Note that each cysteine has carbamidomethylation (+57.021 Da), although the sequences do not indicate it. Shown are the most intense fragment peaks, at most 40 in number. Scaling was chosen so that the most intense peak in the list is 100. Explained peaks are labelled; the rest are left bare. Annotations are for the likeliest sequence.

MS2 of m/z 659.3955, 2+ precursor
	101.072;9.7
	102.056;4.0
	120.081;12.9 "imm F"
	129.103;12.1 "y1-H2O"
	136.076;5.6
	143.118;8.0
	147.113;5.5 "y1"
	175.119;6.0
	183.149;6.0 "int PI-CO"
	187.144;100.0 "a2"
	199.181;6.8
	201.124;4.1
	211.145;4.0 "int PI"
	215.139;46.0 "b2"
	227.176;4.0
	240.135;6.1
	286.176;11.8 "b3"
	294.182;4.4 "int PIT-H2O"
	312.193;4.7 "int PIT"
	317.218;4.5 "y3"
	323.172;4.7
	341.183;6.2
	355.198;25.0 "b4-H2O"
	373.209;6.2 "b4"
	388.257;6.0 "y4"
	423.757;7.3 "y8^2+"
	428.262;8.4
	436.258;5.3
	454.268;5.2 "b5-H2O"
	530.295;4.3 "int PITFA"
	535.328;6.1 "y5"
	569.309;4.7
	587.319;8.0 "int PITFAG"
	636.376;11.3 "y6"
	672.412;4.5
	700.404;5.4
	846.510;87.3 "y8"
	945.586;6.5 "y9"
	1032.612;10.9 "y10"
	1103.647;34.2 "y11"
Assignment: TIASVPITFAGIK (confident)
Modified residues: none
Calculated monoisotopic mass: 1316.7704 Da
Precursor mass error: +4.6 ppm
Backbone bonds with an ion: 9 of 12
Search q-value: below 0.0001
Neutral mass: 1316.776 Da

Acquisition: Sample species: Burkholderia sp. H5.7(2011). Recorded for this sample: strain: SRS-46; genome: SAMN08567954; material: cells; treatment: uranyl nitrate; dose: 1000 µM uranium; time: 1 day; medium: 4 M medium with 0.04% yeast extract. The proteins had been digested by trypsin. Instrument: Q Exactive.